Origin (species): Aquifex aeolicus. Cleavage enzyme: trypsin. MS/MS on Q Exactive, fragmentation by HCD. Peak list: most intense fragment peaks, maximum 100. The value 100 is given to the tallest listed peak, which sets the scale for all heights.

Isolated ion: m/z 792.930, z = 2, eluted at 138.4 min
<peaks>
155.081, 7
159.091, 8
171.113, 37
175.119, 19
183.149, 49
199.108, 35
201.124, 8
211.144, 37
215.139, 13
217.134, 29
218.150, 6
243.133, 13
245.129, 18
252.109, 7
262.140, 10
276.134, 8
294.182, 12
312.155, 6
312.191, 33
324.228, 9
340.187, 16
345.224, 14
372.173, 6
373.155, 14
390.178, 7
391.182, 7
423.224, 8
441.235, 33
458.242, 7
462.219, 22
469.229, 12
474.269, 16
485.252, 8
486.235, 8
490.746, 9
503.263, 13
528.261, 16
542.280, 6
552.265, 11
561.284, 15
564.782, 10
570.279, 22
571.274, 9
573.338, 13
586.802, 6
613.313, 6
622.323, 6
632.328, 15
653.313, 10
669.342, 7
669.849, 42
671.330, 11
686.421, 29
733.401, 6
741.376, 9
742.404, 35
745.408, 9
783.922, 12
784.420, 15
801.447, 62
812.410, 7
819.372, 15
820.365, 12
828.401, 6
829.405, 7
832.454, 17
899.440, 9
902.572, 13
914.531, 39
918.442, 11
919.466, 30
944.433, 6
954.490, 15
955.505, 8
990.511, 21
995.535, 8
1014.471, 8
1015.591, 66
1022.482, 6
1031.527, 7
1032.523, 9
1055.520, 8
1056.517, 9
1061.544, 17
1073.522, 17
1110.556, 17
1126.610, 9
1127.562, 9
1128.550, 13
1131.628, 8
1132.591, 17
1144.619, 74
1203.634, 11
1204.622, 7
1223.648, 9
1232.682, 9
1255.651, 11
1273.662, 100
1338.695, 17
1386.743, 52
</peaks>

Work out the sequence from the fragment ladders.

Neutral mass 1583.845 Da (precursor m/z 792.930, 2+).

y ladder (C-terminus first), start = water + proton (19.018):
y1 175.119: +156.101 = R
y3 345.224: +170.105 = a gap, perhaps A + V, or G + L/I
y4 474.269: +129.045 = E
y5 573.338: +99.069 = V
y6 686.421: +113.083 = L/I
y7 801.447: +115.026 = D
y8 914.531: +113.084 = L/I
y9 1015.591: +101.060 = T
y10 1144.619: +129.028 = E
y11 1273.662: +129.043 = E
y12 1386.743: +113.081 = L/I
From the end of the y ladder to the whole peptide (MH+): 198.11 = a gap, perhaps P + T

The b series is read from the N-terminus and starts from a proton (1.007):
b2 199.108: +198.101 = a gap, perhaps P + T
b3 312.191: +113.083 = L/I
b4 441.235: +129.044 = E
b5 570.279: +129.044 = E
b6 671.330: +101.051 = T
b7 784.420: +113.090 = L/I
b8 899.440: +115.020 = D

Putting the steps together: [gap 198.101]LEETLDLVE[gap 170.105]R. This is not a full sequence. L = Leu or Ile.

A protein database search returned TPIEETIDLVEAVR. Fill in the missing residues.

The gap of 198.101 is TP, calculated 198.100.
The gap of 170.105 is AV, calculated 170.106.
Its calculated mass is 1583.841 Da, and the precursor gives 1583.845.

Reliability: very high, 99%
Matched peaks:
ion	m/z
y11	1273.662
y10	1144.619
y9	1015.591
y7	801.447
y12	1386.743
internal-PI-CO	183.149
y8	914.531
internal-PI	211.144
a2	171.113
b2	199.108
y13++	742.404
b4	441.235
b3	312.191
y6	686.421
b5	570.279
y1	175.119
y4	474.269
internal-PIE	340.187
b7	784.420
y3	345.224
y5	573.338
internal-IE	243.133
internal-TI	215.139
b3-H2O	294.182
internal-PIEE	469.229
parent-H2O++	783.922
y11-H2O	1255.651
b5-H2O	552.265
b6	671.330
b6-H2O	653.313
y10-H2O	1126.610
b8	899.440
b4-H2O	423.224
a5	542.280
y13-H2O++	733.401